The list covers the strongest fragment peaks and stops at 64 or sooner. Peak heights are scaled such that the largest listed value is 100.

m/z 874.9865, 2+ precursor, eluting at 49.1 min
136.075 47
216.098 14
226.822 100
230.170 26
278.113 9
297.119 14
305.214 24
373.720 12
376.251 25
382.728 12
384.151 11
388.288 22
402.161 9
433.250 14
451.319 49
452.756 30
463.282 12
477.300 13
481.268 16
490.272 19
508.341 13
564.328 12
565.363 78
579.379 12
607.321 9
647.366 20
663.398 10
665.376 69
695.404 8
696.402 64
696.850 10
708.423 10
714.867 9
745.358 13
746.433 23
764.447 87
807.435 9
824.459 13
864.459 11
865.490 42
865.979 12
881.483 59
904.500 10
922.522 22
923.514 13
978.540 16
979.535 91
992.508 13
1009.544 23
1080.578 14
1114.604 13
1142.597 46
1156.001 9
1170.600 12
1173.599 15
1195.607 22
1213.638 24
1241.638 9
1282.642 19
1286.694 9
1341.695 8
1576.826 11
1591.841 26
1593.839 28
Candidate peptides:
1. (+304.21)-GTISYTNEAGK(+304.21) [high]
Molecular formula: C64[13C]14H127N15[15N]4O25; Calculated mass: 1747.9602 Da; Mass error: -1.0 ppm; Specificity: one end was not made by the enzyme
Ion assignments:
  136.075 imm Y
  305.214 cleaved tag
  451.319 y1
  463.282 b2
  508.341 y2
  579.379 y3
  663.398 b4
  708.423 y4
  865.979 prec-H2O^2
  923.514 y6
  1142.597 a8
  1170.600 b8
  1173.599 y8
  1213.638 a9
  1241.638 b9
  1286.694 y9

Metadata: Protease used: trypsin. The instrument used was Orbitrap Fusion Lumos.